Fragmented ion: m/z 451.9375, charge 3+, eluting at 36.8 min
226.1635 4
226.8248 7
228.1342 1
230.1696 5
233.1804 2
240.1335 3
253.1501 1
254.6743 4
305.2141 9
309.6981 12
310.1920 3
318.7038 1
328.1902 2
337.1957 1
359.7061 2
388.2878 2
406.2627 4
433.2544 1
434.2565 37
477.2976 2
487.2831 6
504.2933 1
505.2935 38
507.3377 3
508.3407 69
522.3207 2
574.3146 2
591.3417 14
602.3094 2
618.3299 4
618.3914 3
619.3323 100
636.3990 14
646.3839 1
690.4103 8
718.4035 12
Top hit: [TMTpro]-EANVQGK[TMTpro]
Confidence in the match: very strong
Mods: a TMTpro tag on the N-terminus and a TMTpro tag on K7; Chemical formula: C46[13C]14H102N12[15N]4O18; Theoretical neutral mass: 1352.7909 Da; Precursor error: -0.2 ppm; Matched intensity: 86%; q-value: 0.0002; Measured neutral mass: 1352.791 Da
Peak labels:
226.1635 → y1++
228.1342 → int VQ
254.6743 → y2++
305.2141 → whole tag
310.1920 → y3-NH3++
318.7038 → y3++
406.2627 → a1
434.2565 → b1
477.2976 → a2
487.2831 → b2-H2O
505.2935 → b2
508.3407 → y2
591.3417 → a3
602.3094 → b3-NH3
618.3914 → y3-H2O
619.3323 → b3
636.3990 → y3
690.4103 → a4
718.4035 → b4

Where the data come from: The proteins were cleaved with trypsin. Recorded on Orbitrap Fusion Lumos.